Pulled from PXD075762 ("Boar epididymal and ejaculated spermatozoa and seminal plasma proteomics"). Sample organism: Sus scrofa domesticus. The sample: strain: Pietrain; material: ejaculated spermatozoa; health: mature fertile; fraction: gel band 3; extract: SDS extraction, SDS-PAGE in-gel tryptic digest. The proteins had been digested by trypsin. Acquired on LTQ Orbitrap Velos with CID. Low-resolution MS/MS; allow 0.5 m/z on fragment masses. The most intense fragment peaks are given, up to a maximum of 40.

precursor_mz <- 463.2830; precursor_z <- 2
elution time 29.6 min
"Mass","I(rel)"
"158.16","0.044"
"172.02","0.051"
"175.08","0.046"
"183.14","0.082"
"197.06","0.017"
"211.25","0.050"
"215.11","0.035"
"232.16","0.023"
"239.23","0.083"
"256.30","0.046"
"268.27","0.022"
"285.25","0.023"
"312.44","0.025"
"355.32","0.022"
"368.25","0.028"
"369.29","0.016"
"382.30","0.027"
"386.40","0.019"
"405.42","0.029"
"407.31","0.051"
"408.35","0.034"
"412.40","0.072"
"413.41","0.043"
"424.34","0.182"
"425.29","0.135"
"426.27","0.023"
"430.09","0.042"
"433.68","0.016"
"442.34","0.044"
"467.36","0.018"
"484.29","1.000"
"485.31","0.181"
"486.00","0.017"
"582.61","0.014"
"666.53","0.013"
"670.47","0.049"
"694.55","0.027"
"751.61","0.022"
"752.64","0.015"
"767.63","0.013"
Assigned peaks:
m/z 175.08: y(1)
m/z 232.16: y(2)
m/z 442.34: y(4)
m/z 670.47: y(6)
m/z 256.30: b(2)
m/z 484.29: b(4)
m/z 694.55: b(6)
m/z 751.61: b(7)
m/z 158.16: y(1)-NH3
m/z 215.11: y(2)-NH3
m/z 424.34: y(4)-H2O
m/z 239.23: b(2)-NH3
m/z 485.31: b(4) 13C
Sequence: VRLDPIGR (99%)
Theoretical neutral mass: 924.5505 Da; Intensity explained: 66%; Bond coverage: 4 of 7; Measured neutral mass: 924.551 Da